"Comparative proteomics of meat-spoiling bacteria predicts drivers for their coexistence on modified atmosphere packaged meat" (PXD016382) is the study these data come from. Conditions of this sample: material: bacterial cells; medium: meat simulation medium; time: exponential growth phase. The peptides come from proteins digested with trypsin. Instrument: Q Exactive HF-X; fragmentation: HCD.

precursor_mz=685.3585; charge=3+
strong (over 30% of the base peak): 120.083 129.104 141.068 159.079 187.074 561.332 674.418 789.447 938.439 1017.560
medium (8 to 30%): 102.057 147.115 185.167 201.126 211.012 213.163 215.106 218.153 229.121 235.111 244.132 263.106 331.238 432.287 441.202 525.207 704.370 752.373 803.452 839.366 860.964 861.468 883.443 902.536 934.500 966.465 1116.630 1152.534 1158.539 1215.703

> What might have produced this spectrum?
GEFDFDKVVDLDLETIAK
Confidence: confident, 99%
Close rivals: none close

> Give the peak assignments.
immonium E at 102.057; immonium F at 120.083; y1-H2O at 129.104; y1 at 147.115; a2 at 159.079; b2 at 187.074; y2-NH3 at 201.126; int(VD) at 215.106; y2 at 218.153; int(DL) at 229.121; int(FD-CO) at 235.111; int(DK) at 244.132; int(FD) at 263.106; y3 at 331.238; y4 at 432.287; int(FDFD) at 525.207; y5 at 561.332; y6 at 674.418; y7 at 789.447; y14^2+ at 803.452; b7 at 839.366; y15^2+ at 860.964; y15^2+ isotope at 861.468; y8 at 902.536; y16^2+ at 934.500; b8 at 938.439; y9 at 1017.560; y10 at 1116.630; b10 at 1152.534; y11 at 1215.703

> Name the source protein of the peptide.
Class A sortase (CKN69_08945, A0A2R7ZVL6, Carnobacterium divergens), residues 65 to 82; number of other genes with the same peptide: 1.

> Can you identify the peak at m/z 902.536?
The signal at m/z 902.536 is annotated y8: the last 8 residues (LDLETIAK), charge 1+.

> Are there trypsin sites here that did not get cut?
Missed cleavages: 1; C-terminal to K7.

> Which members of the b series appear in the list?
b2, b7, b8 and b10.